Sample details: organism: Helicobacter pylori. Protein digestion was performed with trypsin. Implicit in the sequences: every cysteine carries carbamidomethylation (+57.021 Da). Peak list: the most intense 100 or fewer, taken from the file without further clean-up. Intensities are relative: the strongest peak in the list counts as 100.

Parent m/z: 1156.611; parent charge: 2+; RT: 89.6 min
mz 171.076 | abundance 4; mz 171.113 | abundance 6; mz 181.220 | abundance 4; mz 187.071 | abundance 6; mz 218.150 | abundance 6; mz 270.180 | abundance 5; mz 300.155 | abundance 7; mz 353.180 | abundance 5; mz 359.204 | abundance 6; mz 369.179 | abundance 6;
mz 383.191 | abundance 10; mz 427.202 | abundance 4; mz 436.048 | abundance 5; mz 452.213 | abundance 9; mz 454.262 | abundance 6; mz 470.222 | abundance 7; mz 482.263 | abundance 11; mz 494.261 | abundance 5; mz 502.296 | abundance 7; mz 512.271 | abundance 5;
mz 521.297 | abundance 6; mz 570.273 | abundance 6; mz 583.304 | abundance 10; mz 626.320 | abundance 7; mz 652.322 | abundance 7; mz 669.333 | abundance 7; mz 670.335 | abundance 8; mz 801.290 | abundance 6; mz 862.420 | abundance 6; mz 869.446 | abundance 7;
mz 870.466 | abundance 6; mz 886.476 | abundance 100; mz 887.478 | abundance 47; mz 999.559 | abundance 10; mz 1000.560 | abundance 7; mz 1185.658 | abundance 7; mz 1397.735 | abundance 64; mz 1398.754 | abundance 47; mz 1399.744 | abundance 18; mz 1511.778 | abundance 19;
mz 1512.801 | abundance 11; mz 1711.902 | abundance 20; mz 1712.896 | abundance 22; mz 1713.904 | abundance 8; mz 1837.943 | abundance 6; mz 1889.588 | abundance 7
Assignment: EGITSISLNPDSVIPTWNAVAK
Certainty: highly likely
Mods: none
Elemental formula: C103H166N26O34
Share of listed intensity explained: 66%
Backbone bonds with an ion: 10 of 21
Source protein: Phosphoenolpyruvate synthase (ppsA, P56070)
Location: 778-799
Observed mass: 2311.207 Da
Annotated peaks: y2 = 218.150 | y5 = 502.296 | y8 = 886.476 | y9 = 999.559 | y11 = 1185.658 | y13 = 1397.735 | y14 = 1511.778 | y16 = 1711.902 | b2 = 187.071 | b3 = 300.155 | y8-NH3 = 869.446 | b4-H2O = 383.191 | b5-H2O = 470.222 | b6-H2O = 583.304 | b7-H2O = 670.335 | int(GI) = 171.113 | int(PDSVI) = 512.271 | int(PTWNAV) = 669.333 | y8 iso1 = 887.478 | y9 iso1 = 1000.560 | y16 iso1 = 1712.896 | y16 iso2 = 1713.904